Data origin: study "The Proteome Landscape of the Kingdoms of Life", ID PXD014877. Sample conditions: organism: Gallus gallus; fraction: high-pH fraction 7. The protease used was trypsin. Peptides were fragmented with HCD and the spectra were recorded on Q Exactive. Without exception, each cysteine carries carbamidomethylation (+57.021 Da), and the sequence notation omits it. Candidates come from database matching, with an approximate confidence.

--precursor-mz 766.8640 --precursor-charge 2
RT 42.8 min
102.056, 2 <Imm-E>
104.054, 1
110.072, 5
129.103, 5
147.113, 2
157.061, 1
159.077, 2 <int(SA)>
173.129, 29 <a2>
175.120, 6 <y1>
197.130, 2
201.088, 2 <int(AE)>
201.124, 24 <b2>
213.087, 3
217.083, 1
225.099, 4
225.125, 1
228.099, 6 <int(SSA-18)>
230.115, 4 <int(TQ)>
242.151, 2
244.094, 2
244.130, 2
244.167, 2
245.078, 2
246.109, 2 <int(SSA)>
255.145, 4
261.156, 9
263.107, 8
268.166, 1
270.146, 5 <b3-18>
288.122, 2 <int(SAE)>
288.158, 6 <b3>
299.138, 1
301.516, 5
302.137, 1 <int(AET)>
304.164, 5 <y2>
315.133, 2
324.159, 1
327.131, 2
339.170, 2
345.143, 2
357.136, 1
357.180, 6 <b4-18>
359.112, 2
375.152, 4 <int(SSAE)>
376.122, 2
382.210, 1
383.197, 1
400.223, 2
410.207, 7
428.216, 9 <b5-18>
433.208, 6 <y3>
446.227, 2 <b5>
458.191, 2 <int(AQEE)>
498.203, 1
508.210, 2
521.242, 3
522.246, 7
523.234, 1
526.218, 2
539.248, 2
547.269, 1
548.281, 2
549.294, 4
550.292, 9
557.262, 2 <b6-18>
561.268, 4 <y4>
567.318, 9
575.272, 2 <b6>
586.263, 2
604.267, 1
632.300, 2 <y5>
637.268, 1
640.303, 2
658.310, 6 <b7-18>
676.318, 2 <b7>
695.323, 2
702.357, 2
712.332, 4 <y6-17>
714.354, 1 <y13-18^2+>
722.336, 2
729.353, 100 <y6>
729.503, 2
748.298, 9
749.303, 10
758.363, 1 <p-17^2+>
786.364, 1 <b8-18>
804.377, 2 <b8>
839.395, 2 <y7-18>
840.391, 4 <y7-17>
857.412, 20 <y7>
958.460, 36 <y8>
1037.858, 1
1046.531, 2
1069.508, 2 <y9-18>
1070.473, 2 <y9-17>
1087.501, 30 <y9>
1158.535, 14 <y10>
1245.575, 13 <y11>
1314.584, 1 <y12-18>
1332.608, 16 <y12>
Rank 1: SLSSAETQPAQEER, high
Chemical formula: C61H101N19O27 | Calculated mass: 1531.7114 Da | Mass error: +1.3 ppm | Cleavages seen: 12 of 13 | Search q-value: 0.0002 | Source protein: Protein 4.1 (EPB41, A0A8V0Z185) | Position in protein: 138-151 | Precursor neutral mass: 1531.713 Da | Stretches of unproven order: S1-L2